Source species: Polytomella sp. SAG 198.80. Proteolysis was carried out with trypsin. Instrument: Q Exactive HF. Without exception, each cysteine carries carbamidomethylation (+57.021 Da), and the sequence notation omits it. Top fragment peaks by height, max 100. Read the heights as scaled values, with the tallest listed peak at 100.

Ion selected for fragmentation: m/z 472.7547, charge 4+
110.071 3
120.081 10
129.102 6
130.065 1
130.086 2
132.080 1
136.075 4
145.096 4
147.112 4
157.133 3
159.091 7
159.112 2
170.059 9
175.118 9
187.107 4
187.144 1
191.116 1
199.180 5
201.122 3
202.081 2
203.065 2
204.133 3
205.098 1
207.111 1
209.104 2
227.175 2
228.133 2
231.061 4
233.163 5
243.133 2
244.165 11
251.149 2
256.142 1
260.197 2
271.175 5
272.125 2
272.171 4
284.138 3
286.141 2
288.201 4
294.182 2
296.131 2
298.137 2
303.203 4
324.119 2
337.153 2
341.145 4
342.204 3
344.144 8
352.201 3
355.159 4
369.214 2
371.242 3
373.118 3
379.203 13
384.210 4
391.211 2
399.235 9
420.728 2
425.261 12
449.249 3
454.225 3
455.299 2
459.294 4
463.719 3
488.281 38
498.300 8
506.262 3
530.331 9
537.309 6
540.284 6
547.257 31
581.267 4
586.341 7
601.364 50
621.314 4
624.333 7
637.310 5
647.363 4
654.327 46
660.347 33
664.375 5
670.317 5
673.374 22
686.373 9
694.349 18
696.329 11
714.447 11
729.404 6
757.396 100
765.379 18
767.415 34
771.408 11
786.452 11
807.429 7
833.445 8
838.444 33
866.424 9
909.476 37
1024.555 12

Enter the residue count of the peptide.
18 amino acid residues.

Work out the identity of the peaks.
175.12 is y1, 288.20 is y2, 425.26 is y3, 540.28 is y4, 654.33 is y5, 767.42 is y6, 384.21 is y6(2+), 838.44 is y7, 909.48 is y8, 696.33 is b7, 866.42 is b9, 271.18 is y2-17, 637.31 is y5-17, 145.10 is a2, 286.14 is internal ADV, 296.13 is internal SHA, 110.07 is immonium H

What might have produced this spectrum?
TALSHADVALAALNDHLR (firm)

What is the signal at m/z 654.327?
The annotation at m/z 654.327 is y5, which stands for the last 5 residues (NDHLR), charge 1+.